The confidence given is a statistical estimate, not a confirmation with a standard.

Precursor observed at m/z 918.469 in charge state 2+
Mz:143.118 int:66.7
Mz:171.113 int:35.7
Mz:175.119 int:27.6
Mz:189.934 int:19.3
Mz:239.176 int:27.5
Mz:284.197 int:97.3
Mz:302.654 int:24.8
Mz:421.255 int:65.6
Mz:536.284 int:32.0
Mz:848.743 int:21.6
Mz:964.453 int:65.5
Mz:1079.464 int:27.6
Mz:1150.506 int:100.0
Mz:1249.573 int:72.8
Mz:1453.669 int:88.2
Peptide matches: {"GILVGFVADQNADDVFR": "99%"}
PTMs: none
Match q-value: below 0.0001
Observed mass: 1834.923 Da
What each peak is: 1150.506 is y10, 284.197 is b3, 1453.669 is y13, 1249.573 is y11, 143.118 is a2, 421.255 is y3, 964.453 is y8, 171.113 is b2, 536.284 is y4, 1079.464 is y9, 175.119 is y1

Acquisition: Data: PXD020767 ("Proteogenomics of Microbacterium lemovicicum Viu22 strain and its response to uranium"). Material from Microbacterium sp. LEw-1055 was analysed. Sample details: strain: Viu22. The peptides come from proteins digested with trypsin. Spectra from Q Exactive HF.